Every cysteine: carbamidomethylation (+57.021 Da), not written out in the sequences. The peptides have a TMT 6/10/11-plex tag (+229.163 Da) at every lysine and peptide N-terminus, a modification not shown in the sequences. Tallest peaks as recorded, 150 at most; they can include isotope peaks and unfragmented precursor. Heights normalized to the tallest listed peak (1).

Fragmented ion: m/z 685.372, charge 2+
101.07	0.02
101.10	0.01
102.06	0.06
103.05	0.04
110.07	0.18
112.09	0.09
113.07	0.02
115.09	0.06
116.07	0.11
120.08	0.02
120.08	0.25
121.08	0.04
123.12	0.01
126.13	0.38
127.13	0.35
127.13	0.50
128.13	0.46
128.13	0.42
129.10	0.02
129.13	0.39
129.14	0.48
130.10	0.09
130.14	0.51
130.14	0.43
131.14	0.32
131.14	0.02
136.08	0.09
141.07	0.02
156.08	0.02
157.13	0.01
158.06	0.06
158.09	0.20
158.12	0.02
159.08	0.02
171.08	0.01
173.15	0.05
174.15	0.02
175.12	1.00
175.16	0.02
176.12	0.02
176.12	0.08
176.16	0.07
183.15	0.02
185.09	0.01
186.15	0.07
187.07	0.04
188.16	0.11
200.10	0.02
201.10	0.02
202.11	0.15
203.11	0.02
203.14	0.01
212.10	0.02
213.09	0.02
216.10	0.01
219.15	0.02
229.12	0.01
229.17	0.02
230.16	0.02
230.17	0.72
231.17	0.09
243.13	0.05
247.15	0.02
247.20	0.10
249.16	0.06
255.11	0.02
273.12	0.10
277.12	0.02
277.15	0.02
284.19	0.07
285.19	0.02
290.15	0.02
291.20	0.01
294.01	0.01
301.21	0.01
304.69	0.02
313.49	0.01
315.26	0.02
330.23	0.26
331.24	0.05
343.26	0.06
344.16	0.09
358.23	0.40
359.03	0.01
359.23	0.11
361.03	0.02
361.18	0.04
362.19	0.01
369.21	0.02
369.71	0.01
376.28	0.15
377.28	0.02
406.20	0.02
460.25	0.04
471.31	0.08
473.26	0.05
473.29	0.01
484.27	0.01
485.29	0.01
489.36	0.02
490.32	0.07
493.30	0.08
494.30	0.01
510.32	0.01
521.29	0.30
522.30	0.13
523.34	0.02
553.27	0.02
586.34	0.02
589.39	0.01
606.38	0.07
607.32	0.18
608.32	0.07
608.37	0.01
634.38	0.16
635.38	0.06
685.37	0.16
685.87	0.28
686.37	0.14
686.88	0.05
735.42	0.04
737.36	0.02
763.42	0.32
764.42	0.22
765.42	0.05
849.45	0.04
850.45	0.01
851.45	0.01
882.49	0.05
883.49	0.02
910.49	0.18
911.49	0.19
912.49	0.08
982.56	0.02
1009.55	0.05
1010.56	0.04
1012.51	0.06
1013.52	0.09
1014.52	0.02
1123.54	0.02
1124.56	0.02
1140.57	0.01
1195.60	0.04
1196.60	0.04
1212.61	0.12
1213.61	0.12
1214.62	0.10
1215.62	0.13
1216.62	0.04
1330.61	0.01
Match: QYIEFVADR (prob. 99%)
Mods: only the fixed ones | Chemical formula: C60[13C]4H97N14[15N]O18 | Monoisotopic mass: 1368.7241 Da | Neutral mass: 1368.729 Da
Matched peaks:
mz,ion
175.12,y1
290.15,y2
361.18,y3
460.25,y4
607.32,y5
849.45,y7
1012.51,y8
358.23,b1
521.29,b2
634.38,b3
763.42,b4
910.49,b5
1009.55,b6
158.09,y1-NH3
273.12,y2-NH3
344.16,y3-NH3
330.23,a1
493.30,a2
606.38,a3
735.42,a4
882.49,a5
159.08,internal-AD-CO
187.07,internal-AD
219.15,internal-FV-CO
243.13,internal-IE
247.15,internal-FV
249.16,internal-YI-CO
277.12,internal-EF
277.15,internal-YI
406.20,internal-YIE
553.27,internal-YIEF
101.07,immonium Q
102.06,immonium E
112.09,immonium R-NH3
120.08,immonium F
136.08,immonium Y
230.17,tag ion
126.13,reporter ion
127.13,reporter ion
127.13,reporter ion
128.13,reporter ion
128.13,reporter ion
129.13,reporter ion
129.14,reporter ion
130.14,reporter ion
130.14,reporter ion
131.14,reporter ion
131.14,reporter ion
121.08,immonium F isotope
176.12,y1 isotope
231.17,tag ion isotope
331.24,a1 isotope
359.23,b1 isotope
362.19,y3 isotope
494.30,a2 isotope
522.30,b2 isotope
608.32,y5 isotope
635.38,b3 isotope
764.42,b4 isotope
765.42,b4 2nd isotope
850.45,y7 isotope
851.45,y7 2nd isotope
883.49,a5 isotope
911.49,b5 isotope
912.49,b5 2nd isotope
1010.56,b6 isotope

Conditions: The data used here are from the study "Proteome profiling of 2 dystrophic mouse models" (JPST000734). The sample originates from Mus musculus. The sample: strain: C57BL/6 background; material: tibialis anterior muscle; health: mixed: healthy and Duchenne muscular dystrophy models; time: 80 weeks of age; multiplexed genotypes: wild type, mdx, mdx52 (3 mice each); fraction: IEF fraction 38. The proteins were cleaved with trypsin. Precursors were fragmented using HCD; instrument: Q Exactive.